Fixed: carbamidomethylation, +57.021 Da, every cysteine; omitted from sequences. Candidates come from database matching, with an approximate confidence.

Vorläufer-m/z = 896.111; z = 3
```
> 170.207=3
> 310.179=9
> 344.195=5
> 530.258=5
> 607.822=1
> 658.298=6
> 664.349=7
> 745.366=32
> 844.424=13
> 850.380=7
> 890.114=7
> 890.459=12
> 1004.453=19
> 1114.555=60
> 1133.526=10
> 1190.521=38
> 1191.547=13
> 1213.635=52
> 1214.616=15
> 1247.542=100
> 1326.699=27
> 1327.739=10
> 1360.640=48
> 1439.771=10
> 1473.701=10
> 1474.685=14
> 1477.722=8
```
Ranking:
#1 VTNKPYPQGEVLIGGECVSQGYYK (0.90)
Formula: C120H184N30O38S; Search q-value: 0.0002; Residues whose order the peaks leave open: V1-E10, G15-E16, S19-Q20, G21-Y22, Y23-K24
Peaks accounted for:
y2	310.179
TNK internal	344.195
y4	530.258
y6	745.366
y7	844.424
parent-H2O³⁺	890.114
y8	1004.453
b10	1114.555
y10	1190.521
b11	1213.635
y11	1247.542
b12	1326.699
y12	1360.640
b13	1439.771
y13	1473.701

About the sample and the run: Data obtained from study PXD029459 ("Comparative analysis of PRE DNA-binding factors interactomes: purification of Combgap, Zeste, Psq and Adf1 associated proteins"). The sample was prepared from Drosophila melanogaster. Recorded for this sample: strain: S2 cells; material: nuclear extract; extract: immunoprecipitation eluate. Protease used: trypsin. Source instrument: Orbitrap Fusion Lumos.